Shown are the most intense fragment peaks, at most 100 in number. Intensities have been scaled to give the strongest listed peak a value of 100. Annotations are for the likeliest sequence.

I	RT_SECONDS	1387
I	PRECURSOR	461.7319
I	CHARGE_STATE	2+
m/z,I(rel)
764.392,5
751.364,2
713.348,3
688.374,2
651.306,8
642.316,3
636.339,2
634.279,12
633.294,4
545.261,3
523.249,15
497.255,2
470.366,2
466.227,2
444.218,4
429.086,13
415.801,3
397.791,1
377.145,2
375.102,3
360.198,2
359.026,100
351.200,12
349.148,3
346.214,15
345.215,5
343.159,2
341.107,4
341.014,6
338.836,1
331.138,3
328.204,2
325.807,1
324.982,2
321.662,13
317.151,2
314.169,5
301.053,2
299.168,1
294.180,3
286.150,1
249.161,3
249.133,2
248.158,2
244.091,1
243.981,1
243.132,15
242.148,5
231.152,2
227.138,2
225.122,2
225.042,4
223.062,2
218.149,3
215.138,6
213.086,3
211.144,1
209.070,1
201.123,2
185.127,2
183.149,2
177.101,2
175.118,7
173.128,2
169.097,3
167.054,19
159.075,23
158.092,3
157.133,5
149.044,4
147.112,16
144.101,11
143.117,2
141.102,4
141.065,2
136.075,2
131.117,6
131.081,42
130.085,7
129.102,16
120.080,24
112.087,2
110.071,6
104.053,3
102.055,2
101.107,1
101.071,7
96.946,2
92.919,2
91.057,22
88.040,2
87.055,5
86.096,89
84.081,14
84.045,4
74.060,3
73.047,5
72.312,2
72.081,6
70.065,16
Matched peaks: imm. Q-NH3 (84.045) | imm. K-NH3 (84.081) | imm. L/I (86.096) | imm. D (88.040) | imm. Q (101.071) | imm. K (101.107) | imm. F (120.080) | y(1)-H2O (129.102) | y(1)-NH3 (130.085) | a(2) (131.081) | b(2)-H2O (141.065) | y(1) (147.112) | b(2) (159.075) | y(2) (294.180) | internal-LQG (299.168) | y(6)-H2O++ (317.151) | y(3) (351.200) | internal-GDGF (377.145) | y(4) (466.227) | y(5) (523.249) | y(6)-H2O (633.294) | y(6)-NH3 (634.279) | y(6) (651.306) | y(7) (764.392)
Proposed sequence: SALQGDGFK
Confidence: near certain, 99%
Next best: -
Share of listed intensity explained: 43%; Bond coverage: 7 of 8; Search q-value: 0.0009; Organism: Nitrospira moscoviensis; Neutral mass: 921.449 Da; Peptide ends: one end was not made by the enzyme; Residues whose order the peaks leave open: S1-A2

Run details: Source organism: Nitrospira moscoviensis. Sample conditions: run type: fraction series; strain: M-1; genome: NZ_CP011801.1; material: cells; medium: NOB mineral salts medium with nitrite; setting: membrane bioreactor, steady state; extract: soluble protein fraction, high pH reversed-phase fractionated; fraction: high pH fraction 2. Digested with trypsin. The peptides were measured on Q Exactive.